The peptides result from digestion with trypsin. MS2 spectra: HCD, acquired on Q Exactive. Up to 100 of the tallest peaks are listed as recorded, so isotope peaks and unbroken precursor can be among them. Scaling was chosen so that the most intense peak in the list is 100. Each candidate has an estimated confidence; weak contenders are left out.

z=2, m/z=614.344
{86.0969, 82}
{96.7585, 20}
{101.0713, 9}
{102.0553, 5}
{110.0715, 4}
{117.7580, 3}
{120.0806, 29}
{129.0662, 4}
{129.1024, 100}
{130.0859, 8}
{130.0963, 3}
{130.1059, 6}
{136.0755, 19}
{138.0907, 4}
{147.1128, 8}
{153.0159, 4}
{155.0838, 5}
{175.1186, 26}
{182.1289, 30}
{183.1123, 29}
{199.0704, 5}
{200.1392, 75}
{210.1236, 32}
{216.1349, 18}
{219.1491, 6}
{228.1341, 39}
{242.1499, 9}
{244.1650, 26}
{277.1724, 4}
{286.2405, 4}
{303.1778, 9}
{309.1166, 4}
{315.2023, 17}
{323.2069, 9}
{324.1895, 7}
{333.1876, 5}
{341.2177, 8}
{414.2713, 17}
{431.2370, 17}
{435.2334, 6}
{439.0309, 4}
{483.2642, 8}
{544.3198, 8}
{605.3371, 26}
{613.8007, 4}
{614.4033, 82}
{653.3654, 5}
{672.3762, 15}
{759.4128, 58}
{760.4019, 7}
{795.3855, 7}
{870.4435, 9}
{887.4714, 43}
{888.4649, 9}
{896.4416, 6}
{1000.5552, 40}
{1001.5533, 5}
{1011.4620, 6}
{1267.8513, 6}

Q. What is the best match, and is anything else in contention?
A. QVIQSQLQQR
ID confidence: 99%

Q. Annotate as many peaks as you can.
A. y1 +R 175.1186; y2 +Q 303.1778; y3 +Q 431.2370; y4 +L 544.3198; y5 +Q 672.3762; y6 +S 759.4128; y7 +Q 887.4714; y8 +I 1000.5552; b2 +QV 228.1341; b3 +I 341.2177; y7-NH3 870.4435; y7-H2O 2+ 435.2334; b2-H2O 210.1236; b3-H2O 323.2069; b3-NH3 324.1895; a1 101.0713; a2 200.1392; prec-H2O 2+ 605.3371; IQ internal 242.1499; immonium L/I 86.0969; y8 M+1 1001.5533